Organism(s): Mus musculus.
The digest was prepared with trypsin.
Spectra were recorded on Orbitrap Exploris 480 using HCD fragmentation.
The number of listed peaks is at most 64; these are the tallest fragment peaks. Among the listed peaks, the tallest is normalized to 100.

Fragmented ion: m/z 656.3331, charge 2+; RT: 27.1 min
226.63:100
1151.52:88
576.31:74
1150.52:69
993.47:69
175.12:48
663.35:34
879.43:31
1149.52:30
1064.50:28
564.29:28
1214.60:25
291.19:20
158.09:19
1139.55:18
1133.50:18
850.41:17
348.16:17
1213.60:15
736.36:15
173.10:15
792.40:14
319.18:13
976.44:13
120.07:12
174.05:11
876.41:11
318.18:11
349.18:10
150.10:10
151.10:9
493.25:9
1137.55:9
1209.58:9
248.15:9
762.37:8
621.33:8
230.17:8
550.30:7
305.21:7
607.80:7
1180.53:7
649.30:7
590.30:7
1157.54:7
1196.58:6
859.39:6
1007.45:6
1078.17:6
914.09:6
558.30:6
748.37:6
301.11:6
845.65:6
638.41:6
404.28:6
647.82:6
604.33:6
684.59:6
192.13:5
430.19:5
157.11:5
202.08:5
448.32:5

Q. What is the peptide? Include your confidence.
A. (tmtpro)-MNADNLSSR [secure, 99%]

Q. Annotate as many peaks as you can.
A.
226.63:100 unassigned
1151.52:88 unassigned
576.31:74 y(5)
1150.52:69 unassigned
993.47:69 unassigned
175.12:48 y(1)
663.35:34 unassigned
879.43:31 unassigned
1149.52:30 unassigned
1064.50:28 unassigned
564.29:28 unassigned
1214.60:25 unassigned
291.19:20 unassigned
158.09:19 y(1)-NH3
1139.55:18 unassigned
1133.50:18 unassigned
850.41:17 b(5)
348.16:17 unassigned
1213.60:15 unassigned
736.36:15 b(4)
173.10:15 unassigned
792.40:14 unassigned
319.18:13 unassigned
976.44:13 unassigned
120.07:12 unassigned
174.05:11 unassigned
876.41:11 y(8)
318.18:11 unassigned
349.18:10 y(3)
150.10:10 unassigned
151.10:9 unassigned
493.25:9 unassigned
1137.55:9 b(8)
1209.58:9 unassigned
248.15:9 unassigned
762.37:8 y(7)
621.33:8 b(3)
230.17:8 unassigned
550.30:7 b(2)
305.21:7 whole tag
607.80:7 unassigned
1180.53:7 unassigned
649.30:7 unassigned
590.30:7 unassigned
1157.54:7 unassigned
1196.58:6 unassigned
859.39:6 y(8)-NH3
1007.45:6 unassigned
1078.17:6 unassigned
914.09:6 unassigned
558.30:6 y(5)-H2O
748.37:6 unassigned
301.11:6 int(NAD)
845.65:6 unassigned
638.41:6 unassigned
404.28:6 unassigned
647.82:6 p-NH3 2+
604.33:6 unassigned
684.59:6 unassigned
192.13:5 unassigned
430.19:5 int(DNLS)
157.11:5 y(1)-H2O
202.08:5 unassigned
448.32:5 unassigned

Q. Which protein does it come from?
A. Nebulin (Neb, A0A571BF58), residues 297 to 305; it is shared, with other genes numbering 1.

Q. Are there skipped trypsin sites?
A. There are none.

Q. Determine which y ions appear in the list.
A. y1, y3, y5, y7 and y8.